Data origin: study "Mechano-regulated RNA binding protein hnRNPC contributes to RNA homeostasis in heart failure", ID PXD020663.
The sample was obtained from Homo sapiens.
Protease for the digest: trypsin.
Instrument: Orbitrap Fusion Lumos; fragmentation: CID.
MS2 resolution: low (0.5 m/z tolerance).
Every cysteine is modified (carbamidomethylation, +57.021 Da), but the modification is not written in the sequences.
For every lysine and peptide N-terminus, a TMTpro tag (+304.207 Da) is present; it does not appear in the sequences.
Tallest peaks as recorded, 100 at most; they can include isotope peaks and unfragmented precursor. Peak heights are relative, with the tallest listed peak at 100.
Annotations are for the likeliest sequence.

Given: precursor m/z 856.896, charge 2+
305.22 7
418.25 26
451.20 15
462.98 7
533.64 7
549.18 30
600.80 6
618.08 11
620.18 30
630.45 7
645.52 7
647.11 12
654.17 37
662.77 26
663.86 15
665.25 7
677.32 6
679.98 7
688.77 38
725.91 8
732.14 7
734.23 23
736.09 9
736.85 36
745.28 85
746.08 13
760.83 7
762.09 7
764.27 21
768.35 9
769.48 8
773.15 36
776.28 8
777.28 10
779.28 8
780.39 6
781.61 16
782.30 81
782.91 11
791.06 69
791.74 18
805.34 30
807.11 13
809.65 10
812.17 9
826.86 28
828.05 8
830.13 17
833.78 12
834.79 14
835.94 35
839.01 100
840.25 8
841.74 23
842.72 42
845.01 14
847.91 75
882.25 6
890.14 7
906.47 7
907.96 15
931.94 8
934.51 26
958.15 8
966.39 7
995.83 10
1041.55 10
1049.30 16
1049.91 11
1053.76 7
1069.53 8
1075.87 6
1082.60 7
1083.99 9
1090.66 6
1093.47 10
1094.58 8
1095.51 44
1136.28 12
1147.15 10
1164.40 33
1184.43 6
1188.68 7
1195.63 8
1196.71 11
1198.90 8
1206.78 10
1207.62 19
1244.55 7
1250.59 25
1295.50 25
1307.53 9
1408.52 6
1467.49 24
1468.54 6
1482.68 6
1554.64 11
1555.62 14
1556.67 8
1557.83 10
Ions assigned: 462.98 -> y4 | 779.28 -> y7 +DSN | 1093.47 -> y10 +GQE | 1164.40 -> y11 +A | 1295.50 -> y12 +M | 418.25 -> b1 +L | 549.18 -> b2 +M | 620.18 -> b3 +A | 677.32 -> b4 +G | 805.34 -> b5 +Q | 934.51 -> b6 +E | 1049.30 -> b7 +D | 1250.59 -> b9 +SN | 1307.53 -> b10 +G | 1467.49 -> b11 +C | 647.11 -> y6-NH3 | 762.09 -> y7-NH3 | 890.14 -> y8-H2O | 777.28 -> a5 | 906.47 -> a6 | 847.91 -> parent-H2O(2+) | 1094.58 -> y10 isotope | 1468.54 -> b11 isotope
Proposed peptides:
- LMAGQEDSNGCIN	0.99
Molecular formula: C62[13C]7H114N18[15N]2O26S2 | Intensity explained: 25% | Bond coverage: 10 of 12 | Neutral mass: 1711.777 Da | Order not shown by the fragments: S8-N9, I12-N13